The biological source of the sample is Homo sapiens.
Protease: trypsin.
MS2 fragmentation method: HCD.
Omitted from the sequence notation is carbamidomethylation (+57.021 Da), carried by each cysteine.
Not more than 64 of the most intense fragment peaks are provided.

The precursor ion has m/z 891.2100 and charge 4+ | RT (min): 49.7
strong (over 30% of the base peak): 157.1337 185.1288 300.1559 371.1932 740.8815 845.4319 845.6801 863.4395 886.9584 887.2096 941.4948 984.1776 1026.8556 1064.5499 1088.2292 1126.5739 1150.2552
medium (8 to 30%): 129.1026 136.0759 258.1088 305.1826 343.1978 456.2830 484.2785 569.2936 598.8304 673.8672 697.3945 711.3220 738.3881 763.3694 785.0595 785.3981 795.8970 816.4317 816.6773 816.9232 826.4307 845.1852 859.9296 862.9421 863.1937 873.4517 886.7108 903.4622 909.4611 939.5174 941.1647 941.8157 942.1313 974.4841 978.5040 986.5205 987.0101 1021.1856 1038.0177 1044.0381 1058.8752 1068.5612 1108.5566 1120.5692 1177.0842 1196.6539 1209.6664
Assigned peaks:
  1126.5739 y28+++
  1026.8556 y25+++
  887.2096 parent-NH3++++ 13C
  886.9584 parent-NH3++++
  300.1559 b3+
  157.1337 a2+
  1064.5499 y26+++
  185.1288 b2+
  371.1932 b4+
  845.4319 y28++++ 13C
  941.4948 y23+++ 13C
  1150.2552 y29+++
  984.1776 y24+++
  863.4395 y29++++ 13C2
  1088.2292 y27+++
  845.6801 y28++++ 13C2
  129.1026 y1-H2O+
  1196.6539 y10+
  886.7108 parent-H2O++++
  1068.5612 y9+
  863.1937 y29++++ 13C
  1108.5566 y18++
  1044.0381 y17++
  845.1852 y28++++
  941.1647 y23+++
  785.3981 y19+++ 13C
  343.1978 a4+
  826.4307 y7+
  986.5205 y16++
  862.9421 y29++++
  1209.6664 b11+
  258.1088 int(QE)
  939.5174 y8+
  484.2785 b5+
  795.8970 b14++
  903.4622 y22+++
  738.3881 b13++
  1177.0842 y19++
  598.8304 y10++
  456.2830 a5+
  1038.0177 b18++
  859.9296 b15++
  673.8672 b12++
  569.2936 y5+
  305.1826 y3+
  136.0759 imm(Y)
  697.3945 y6+
  909.4611 b16++
  785.0595 y19+++
Peptide: LADALQELRAQHEDQVEQYKKELEKTYSAK
Conf.: 99%
Alternatives: none
Mods: none
Monoisotopic mass: 3560.8111 Da
Protein match: Prelamin-A/C (LMNA, P02545)
Residues: 241-270
Residues whose order the peaks leave open: R9-Q11, E17-Q18, Y19-K20, T26-Y27, S28-K30